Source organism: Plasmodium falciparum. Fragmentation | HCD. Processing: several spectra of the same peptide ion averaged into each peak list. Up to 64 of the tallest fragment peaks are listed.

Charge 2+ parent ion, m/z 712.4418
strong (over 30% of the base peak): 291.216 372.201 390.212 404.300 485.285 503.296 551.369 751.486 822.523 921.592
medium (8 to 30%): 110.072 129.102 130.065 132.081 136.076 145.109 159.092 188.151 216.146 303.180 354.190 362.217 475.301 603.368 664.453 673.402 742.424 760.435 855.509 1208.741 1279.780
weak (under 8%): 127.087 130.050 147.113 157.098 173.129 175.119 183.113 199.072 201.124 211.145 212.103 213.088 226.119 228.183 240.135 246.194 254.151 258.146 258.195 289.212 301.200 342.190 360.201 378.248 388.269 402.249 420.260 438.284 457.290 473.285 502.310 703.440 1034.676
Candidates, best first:
#1 [+144.1021]-ASSIVASLFLK[+144.1021] [0.99]
Formula: C61[13C]6H114N14[15N]2O17
Calculated monoisotopic mass: 1422.8690 Da
Share of listed intensity explained: 75%
Bond coverage: 10 of 10
From protein: Leucine aminopeptidase (LAP, Q8IL11)
Taxon: Plasmodium falciparum
Peak identities: 145.109 is tag ion, 173.129 is int SI-CO, 183.113 is int SI-H2O, 188.151 is a1, 201.124 is int SI, 216.146 is b1, 240.135 is int VAS-H2O, 258.146 is int VAS, 291.216 is y1, 303.180 is b2, 362.217 is a3, 372.201 is b3-H2O, 390.212 is b3, 404.300 is y2, 475.301 is a4, 485.285 is b4-H2O, 503.296 is b4, 551.369 is y3, 664.453 is y4, 673.402 is b6, 703.440 is p-H2O++, 742.424 is b7-H2O, 751.486 is y5, 760.435 is b7, 822.523 is y6, 855.509 is b8-H2O, 921.592 is y7, 1034.676 is y8, 1208.741 is y10